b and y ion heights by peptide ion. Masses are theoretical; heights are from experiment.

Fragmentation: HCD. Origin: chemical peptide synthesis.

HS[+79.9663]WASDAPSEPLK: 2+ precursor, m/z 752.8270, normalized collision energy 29
147.11 260 y1
260.20 50 y2
305.06 440 b2
357.25 999 y3
486.29 30 y4
491.14 120 b3
562.18 170 b4
649.21 30 b5
670.38 519 y6
741.41 679 y7
764.24 350 b6
835.28 300 b7
856.44 180 y8
943.47 390 y9
1014.51 420 y10
1148.40 270 b10
1200.59 509 y11
1367.59 180 y12

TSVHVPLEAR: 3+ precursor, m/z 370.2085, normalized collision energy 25
175.12 60 y1
189.09 60 b2
213.11 40 b4²⁺
246.16 250 y2
262.64 30 b5²⁺
293.17 529 y5²⁺
311.17 30 b6²⁺
342.71 20 y6²⁺
375.20 420 y3
411.24 210 y7²⁺
425.21 360 b4
460.77 90 y8²⁺
488.28 220 y4
504.29 200 y9²⁺
524.28 140 b5
585.34 999 y5
621.34 30 b6
684.40 160 y6
821.46 30 y7

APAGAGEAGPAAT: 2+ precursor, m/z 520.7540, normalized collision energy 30
120.07 749 y1
169.10 300 b2
191.10 330 y2
240.13 140 b3
297.16 220 b4
359.19 90 y4
368.19 150 b5
425.21 80 b6
487.25 40 y6
554.26 180 b7
625.29 150 b8
682.32 999 b9
779.37 110 b10
850.41 709 b11
921.44 170 b12